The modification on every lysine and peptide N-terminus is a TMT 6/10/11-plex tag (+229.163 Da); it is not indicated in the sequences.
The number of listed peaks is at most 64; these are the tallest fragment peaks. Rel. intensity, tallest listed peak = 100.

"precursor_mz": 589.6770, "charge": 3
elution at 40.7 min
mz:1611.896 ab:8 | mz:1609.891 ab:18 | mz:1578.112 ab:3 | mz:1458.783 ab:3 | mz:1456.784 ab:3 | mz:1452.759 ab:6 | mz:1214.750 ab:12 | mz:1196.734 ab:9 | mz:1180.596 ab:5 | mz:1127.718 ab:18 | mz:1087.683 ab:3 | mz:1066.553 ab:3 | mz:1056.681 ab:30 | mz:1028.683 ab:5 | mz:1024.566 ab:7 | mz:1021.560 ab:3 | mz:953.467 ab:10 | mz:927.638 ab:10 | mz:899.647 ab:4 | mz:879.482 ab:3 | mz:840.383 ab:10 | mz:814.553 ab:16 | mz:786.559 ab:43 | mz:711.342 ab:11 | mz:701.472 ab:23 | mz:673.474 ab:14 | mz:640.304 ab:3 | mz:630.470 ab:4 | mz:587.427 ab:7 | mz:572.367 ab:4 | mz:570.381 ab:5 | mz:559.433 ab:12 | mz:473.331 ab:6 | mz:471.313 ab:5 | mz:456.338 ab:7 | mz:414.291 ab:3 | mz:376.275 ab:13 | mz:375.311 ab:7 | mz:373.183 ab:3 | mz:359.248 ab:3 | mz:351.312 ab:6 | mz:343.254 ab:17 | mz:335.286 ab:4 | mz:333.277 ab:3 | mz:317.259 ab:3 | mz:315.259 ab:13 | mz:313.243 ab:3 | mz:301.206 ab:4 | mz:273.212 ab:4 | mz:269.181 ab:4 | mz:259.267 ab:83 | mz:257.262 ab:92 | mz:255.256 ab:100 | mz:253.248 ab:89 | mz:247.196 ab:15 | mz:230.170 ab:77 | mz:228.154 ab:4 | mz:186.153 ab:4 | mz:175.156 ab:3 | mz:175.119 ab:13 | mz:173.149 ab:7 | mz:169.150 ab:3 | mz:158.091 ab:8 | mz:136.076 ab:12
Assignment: KNILEASYNTR (0.99)
Error: -0.0 ppm
Share of listed intensity explained: 38%
Peptide ends: one end was not made by the enzyme
Peak labels: {"immonium Y": 136.076, "y1-NH3": 158.091, "y1": 175.119, "intact tag": 230.170, "y3-NH3": 373.183, "a1": 559.433, "b1": 587.427, "y5": 640.304, "a2": 673.474, "b2": 701.472, "y6": 711.342, "a3": 786.559, "b3": 814.553, "y7": 840.383, "a4": 899.647, "b4": 927.638, "y8": 953.467, "a5": 1028.683, "b5": 1056.681, "y9": 1066.553, "b6": 1127.718, "y10": 1180.596, "b7-H2O": 1196.734, "b7": 1214.750}

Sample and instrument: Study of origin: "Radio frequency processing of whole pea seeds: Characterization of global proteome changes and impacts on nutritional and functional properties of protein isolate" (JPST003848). Sampled organism(s): Lathyrus oleraceus subsp. oleraceus. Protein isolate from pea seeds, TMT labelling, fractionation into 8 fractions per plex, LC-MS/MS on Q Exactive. Experimental condition: material: seed protein isolate. Digest: trypsin. Acquisition was done on Q Exactive.